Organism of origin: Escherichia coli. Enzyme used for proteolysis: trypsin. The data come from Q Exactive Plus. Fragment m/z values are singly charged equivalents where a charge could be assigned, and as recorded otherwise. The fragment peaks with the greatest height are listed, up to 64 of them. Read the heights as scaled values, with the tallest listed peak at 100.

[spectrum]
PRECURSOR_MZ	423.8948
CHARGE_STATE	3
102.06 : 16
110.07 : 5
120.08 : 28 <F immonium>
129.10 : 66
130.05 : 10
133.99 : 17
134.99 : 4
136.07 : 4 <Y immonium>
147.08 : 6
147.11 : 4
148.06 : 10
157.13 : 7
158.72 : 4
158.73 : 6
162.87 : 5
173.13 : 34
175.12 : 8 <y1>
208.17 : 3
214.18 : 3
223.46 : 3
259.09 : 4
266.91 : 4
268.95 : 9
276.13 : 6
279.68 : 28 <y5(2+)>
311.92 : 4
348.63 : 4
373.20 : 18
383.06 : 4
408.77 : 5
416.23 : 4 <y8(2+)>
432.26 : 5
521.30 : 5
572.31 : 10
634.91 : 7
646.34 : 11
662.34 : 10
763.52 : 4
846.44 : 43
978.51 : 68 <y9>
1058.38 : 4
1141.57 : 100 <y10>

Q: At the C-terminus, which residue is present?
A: Residue: arginine (R).

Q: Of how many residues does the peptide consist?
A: 11 residues.

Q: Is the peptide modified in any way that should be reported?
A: No reportable modification.

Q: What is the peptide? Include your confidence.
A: KYFGTDGIRGR (confidence 0.99)

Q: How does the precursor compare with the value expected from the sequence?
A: 0.0 ppm, based on a calculated m/z of 423.8948.